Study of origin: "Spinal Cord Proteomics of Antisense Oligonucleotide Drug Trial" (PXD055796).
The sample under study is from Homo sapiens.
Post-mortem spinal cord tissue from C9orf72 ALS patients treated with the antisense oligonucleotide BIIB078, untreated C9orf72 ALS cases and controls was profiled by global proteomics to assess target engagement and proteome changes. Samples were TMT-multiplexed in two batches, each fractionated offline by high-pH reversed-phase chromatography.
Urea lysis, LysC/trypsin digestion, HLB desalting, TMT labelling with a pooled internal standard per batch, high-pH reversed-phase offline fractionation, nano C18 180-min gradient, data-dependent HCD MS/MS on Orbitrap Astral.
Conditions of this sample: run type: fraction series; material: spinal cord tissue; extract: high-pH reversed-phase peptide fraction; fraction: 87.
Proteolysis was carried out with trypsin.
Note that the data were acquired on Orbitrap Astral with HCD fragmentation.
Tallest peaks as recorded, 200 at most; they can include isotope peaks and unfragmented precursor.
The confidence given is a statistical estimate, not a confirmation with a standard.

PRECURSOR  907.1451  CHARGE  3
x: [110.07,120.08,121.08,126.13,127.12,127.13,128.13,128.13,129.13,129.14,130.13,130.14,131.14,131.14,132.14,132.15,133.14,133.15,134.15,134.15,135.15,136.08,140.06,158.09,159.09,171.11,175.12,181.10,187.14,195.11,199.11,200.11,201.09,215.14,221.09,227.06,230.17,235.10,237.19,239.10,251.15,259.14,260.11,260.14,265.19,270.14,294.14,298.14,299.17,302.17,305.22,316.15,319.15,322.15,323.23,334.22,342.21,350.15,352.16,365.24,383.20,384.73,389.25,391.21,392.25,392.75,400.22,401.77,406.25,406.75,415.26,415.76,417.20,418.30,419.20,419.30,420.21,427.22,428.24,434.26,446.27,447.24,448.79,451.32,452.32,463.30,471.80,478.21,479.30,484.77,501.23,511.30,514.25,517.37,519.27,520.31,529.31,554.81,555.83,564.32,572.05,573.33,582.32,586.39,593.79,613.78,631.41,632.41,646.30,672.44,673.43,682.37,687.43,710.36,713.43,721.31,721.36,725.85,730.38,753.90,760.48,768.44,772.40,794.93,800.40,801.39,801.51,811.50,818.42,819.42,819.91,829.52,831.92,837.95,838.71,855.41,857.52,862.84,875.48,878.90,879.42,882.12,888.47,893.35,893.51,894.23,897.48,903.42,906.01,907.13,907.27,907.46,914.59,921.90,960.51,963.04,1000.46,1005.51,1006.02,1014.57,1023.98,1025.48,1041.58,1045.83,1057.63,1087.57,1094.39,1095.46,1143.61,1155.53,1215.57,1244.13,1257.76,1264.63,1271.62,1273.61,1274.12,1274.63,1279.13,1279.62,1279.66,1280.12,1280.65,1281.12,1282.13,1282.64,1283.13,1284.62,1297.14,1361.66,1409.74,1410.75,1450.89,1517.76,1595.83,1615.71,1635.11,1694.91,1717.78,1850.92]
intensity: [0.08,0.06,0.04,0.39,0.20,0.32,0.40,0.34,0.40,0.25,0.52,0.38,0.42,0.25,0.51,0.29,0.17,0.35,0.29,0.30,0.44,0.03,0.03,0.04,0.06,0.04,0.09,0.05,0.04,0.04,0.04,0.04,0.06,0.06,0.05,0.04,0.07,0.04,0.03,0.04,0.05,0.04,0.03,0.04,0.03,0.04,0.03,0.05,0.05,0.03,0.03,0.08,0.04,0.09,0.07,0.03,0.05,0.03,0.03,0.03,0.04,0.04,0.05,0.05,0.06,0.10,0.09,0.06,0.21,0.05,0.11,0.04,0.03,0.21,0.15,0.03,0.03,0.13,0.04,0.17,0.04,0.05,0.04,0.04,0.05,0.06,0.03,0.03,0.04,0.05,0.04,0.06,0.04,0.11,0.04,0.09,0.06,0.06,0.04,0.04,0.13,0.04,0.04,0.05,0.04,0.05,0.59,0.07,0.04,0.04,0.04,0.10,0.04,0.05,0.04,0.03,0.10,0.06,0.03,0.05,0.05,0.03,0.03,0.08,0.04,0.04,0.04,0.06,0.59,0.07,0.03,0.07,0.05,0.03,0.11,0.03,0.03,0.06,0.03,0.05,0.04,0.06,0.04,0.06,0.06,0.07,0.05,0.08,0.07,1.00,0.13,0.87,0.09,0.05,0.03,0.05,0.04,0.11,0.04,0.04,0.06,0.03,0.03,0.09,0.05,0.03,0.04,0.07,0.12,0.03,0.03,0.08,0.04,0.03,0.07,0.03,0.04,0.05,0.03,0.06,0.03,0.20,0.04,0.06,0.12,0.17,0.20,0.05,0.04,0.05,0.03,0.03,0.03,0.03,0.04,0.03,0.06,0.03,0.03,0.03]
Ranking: {"(+304.21)-IVNPTLDSLTLEWDPPSHPNGI": "90%"}
Mass error: -2.0 ppm | Source protein: Neuronal cell adhesion molecule (NRCAM, Q92823) | Taxon: Homo sapiens | Observed mass: 2718.413 Da | Termini: one end was not made by the enzyme
Assignments: 400.22 -> y4, 721.36 -> y7, 818.42 -> y8, 1361.66 -> y12, 831.92 -> y15(2+), 418.30 -> b1, 517.37 -> b2, 631.41 -> b3, 829.52 -> b5, 1057.63 -> b7, 1257.76 -> b9, 171.11 -> y2-H2O, 383.20 -> y4-NH3, 800.40 -> y8-H2O, 801.39 -> y8-NH3, 811.50 -> b5-H2O, 298.14 -> internal LDS-H2O, 302.17 -> internal SLT, 316.15 -> internal LDS, 322.15 -> internal PSH, 417.20 -> internal TLDS, 419.20 -> internal PPSH, 427.22 -> internal PTLD, 514.25 -> internal PTLDS, 110.07 -> Imm-H, 159.09 -> Imm-W, 305.22 -> intact tag, 126.13 -> reporter ion, 127.12 -> reporter ion, 127.13 -> reporter ion, 128.13 -> reporter ion, 128.13 -> reporter ion, 129.13 -> reporter ion, 129.14 -> reporter ion, 130.13 -> reporter ion, 130.14 -> reporter ion, 131.14 -> reporter ion, 131.14 -> reporter ion, 132.14 -> reporter ion, 132.15 -> reporter ion, 133.14 -> reporter ion, 133.15 -> reporter ion, 134.15 -> reporter ion, 134.15 -> reporter ion, 135.15 -> reporter ion, 419.30 -> b1 iso1, 420.21 -> internal PPSH iso1, 632.41 -> b3 iso1, 819.42 -> y8 iso1